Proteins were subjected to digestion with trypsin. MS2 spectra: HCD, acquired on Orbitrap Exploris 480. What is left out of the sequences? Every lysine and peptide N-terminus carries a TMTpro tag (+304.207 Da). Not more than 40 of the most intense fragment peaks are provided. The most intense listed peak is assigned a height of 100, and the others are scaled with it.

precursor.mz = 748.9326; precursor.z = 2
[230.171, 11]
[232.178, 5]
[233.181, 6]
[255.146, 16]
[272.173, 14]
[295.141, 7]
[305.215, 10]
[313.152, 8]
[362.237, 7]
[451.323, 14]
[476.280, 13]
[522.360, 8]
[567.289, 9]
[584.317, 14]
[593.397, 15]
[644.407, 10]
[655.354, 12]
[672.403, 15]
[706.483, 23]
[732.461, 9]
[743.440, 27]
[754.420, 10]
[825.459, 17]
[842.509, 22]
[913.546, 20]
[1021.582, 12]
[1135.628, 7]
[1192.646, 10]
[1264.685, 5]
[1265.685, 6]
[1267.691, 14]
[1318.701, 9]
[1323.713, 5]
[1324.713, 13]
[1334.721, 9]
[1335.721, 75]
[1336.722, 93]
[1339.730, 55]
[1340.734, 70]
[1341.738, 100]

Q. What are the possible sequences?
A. GGGPVAVAPSQPR, almost certain, 99%

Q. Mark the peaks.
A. 255.146 y_2-NH3+; 272.173 y_2+; 295.141 internal-PSQ-H2O; 305.215 whole tag; 313.152 internal-PSQ; 362.237 b_1+; 476.280 b_3+; 567.289 y_5-NH3+; 584.317 y_5+; 644.407 a_5+; 655.354 y_6+; 672.403 b_5+; 743.440 b_6+; 754.420 y_7+; 825.459 y_8+; 842.509 b_7+; 913.546 b_8+; 1021.582 y_10+; 1135.628 y_12+

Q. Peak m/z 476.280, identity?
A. m/z: 476.280 | Ion: b_3+ | Description: the first 3 residues (GGG), charge 1+

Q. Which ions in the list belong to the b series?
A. b1, b3, b5, b6, b7 and b8.

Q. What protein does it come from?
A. Phospholipid phosphatase-related protein type 3 (Plppr3, Q7TPB0), residues 524 to 536.

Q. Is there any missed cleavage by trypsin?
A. None present.